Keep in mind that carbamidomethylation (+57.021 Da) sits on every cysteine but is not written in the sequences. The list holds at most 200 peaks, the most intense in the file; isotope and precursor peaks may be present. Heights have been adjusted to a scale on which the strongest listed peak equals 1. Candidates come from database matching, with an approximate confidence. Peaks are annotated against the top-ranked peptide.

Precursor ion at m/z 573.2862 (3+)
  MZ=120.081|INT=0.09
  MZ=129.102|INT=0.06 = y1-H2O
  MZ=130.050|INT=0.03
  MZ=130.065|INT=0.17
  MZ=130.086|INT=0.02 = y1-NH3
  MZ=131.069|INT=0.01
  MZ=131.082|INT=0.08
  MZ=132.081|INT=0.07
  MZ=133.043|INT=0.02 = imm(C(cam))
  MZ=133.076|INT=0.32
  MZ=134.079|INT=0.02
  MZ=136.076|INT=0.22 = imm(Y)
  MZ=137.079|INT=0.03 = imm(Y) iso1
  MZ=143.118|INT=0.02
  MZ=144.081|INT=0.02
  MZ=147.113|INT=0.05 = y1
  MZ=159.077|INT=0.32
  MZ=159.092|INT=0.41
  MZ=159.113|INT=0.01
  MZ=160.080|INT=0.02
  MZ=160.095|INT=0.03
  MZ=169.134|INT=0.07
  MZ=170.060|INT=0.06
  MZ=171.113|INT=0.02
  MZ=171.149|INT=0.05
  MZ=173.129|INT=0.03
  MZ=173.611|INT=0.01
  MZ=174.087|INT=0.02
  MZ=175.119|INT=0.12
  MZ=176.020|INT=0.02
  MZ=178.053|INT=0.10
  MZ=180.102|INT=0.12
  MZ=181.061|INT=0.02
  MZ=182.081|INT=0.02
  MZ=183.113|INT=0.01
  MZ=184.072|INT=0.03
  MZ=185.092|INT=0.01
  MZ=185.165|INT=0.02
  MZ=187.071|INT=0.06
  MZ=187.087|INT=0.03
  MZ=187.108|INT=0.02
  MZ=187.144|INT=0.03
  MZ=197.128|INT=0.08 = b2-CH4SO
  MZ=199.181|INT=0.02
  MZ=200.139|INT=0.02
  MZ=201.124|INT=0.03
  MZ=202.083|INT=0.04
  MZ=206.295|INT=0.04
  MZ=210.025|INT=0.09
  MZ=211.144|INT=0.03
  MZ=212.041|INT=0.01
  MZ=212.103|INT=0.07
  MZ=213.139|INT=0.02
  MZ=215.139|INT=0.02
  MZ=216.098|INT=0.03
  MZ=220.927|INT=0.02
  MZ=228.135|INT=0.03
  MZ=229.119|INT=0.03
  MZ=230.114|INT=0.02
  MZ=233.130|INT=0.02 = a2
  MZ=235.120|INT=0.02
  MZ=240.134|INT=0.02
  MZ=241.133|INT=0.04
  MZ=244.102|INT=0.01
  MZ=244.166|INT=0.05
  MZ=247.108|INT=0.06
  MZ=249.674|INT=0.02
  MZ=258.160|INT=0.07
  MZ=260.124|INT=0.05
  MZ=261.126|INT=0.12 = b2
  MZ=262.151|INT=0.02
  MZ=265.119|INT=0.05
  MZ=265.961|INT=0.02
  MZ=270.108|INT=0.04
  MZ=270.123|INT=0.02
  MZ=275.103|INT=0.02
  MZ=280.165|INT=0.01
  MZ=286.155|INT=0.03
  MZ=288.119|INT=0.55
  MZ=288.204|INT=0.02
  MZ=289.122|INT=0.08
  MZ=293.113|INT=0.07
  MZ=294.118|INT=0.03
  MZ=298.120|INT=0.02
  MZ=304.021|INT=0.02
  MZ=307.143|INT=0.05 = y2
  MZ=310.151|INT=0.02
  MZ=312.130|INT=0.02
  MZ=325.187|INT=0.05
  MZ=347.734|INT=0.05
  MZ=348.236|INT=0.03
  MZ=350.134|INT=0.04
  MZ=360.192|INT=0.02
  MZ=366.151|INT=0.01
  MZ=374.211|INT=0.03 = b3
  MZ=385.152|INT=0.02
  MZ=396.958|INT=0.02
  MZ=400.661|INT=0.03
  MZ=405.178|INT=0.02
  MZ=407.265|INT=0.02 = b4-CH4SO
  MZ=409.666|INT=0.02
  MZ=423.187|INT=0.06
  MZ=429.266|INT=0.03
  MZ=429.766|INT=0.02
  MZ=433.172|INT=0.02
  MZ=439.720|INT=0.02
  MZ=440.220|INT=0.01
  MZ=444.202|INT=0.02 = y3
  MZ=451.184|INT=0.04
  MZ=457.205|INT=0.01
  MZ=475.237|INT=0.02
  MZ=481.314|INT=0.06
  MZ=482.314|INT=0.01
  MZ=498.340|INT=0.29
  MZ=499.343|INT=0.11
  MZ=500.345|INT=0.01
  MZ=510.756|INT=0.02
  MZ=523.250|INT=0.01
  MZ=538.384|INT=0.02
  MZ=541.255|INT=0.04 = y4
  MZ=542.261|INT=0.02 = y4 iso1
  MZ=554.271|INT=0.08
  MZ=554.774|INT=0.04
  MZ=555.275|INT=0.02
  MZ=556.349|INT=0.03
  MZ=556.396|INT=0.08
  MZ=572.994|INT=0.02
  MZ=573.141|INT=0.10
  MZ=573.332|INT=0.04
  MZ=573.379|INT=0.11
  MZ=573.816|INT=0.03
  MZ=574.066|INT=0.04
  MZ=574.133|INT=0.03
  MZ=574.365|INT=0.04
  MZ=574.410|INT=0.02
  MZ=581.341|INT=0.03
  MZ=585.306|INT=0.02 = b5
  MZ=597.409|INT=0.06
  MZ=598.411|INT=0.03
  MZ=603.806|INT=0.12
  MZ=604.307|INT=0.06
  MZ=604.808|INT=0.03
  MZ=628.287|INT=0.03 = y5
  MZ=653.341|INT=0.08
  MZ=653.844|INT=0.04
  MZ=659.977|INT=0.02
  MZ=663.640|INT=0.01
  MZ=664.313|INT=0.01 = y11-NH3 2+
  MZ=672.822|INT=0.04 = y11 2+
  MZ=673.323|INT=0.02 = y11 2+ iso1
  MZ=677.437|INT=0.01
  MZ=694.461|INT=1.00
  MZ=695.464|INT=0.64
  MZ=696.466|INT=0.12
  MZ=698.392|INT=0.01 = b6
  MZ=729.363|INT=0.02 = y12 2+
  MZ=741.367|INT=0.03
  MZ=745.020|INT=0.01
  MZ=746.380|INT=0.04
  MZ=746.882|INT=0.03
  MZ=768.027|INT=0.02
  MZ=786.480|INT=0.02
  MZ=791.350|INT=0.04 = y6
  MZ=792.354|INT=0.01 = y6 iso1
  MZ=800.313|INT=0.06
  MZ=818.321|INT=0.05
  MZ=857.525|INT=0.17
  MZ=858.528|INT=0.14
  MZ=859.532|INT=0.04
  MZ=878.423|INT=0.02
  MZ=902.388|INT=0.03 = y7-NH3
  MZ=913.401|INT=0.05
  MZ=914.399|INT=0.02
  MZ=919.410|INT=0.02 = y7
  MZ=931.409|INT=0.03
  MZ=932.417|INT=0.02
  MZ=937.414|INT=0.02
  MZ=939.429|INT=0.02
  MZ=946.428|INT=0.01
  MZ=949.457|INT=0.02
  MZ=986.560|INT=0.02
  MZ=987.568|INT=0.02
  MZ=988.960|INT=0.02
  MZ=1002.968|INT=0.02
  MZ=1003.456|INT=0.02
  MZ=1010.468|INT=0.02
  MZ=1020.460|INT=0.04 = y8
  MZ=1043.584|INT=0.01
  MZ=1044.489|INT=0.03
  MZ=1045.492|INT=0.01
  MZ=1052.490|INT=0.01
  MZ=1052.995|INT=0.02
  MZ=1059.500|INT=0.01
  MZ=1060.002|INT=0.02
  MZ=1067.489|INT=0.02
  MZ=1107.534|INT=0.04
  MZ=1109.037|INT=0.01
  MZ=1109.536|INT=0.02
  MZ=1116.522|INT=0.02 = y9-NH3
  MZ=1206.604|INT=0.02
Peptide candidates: {"LM(+15.99)IPNITQYSPHCK": 0.90}
Modified residues: oxidation on M2
Formula: C75H120N20O22S2
Monoisotopic mass: 1716.8327 Da
Mass error: +2.3 ppm
Intensity explained: 11%
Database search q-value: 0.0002
Source protein: L-lactate dehydrogenase A-like 6A (LDHAL6A, Q6ZMR3)
Protein's organism: Homo sapiens
Order not shown by the fragments: L1-M2, P4-N5

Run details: organism=Homo sapiens. Experimental condition: material: oocyte (single cell); time: germinal vesicle stage; treatment: none (immature). Digestion: trypsin. Precursors were fragmented using HCD; instrument: Q Exactive HF.